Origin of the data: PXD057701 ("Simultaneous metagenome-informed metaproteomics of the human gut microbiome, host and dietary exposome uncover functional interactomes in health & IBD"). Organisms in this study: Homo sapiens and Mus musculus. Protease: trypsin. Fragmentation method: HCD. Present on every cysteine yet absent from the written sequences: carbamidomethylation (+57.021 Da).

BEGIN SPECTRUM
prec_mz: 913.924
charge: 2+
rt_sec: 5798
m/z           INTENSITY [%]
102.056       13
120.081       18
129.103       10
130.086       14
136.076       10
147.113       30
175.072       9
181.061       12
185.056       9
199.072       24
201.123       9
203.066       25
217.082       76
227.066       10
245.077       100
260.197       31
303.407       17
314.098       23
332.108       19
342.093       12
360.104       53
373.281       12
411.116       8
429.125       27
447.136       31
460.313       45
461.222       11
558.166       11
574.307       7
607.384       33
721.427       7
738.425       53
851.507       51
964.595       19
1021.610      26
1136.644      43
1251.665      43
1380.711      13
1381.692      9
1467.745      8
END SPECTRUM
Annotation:
immonium E	102.056
immonium F	120.081
y1-18	129.103
y1-17	130.086
y1	147.113
internal DS-28	175.072
internal DS-18	185.056
internal SI	201.123
internal DS	203.066
a2	217.082
b2-18	227.066
b2	245.077
y2	260.197
a3	332.108
b3-18	342.093
b3	360.104
y3	373.281
b4-18	429.125
b4	447.136
y4	460.313
b5-18	558.166
y5	607.384
y6	738.425
y7	851.507
y8	964.595
y9	1021.610
y10	1136.644
y11	1251.665
y12	1380.711
y13	1467.745
Peptide matches:
- DEDSEDN(deam)GIIMFSILK (0.99)
Modified residues: deamidation on N7 | Formula: C78H123N17O31S | Monoisotopic mass: 1825.8292 Da | Intensity explained: 87% | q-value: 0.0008 | Species: Mus musculus | Order not fixed by the main ion series: D1-E2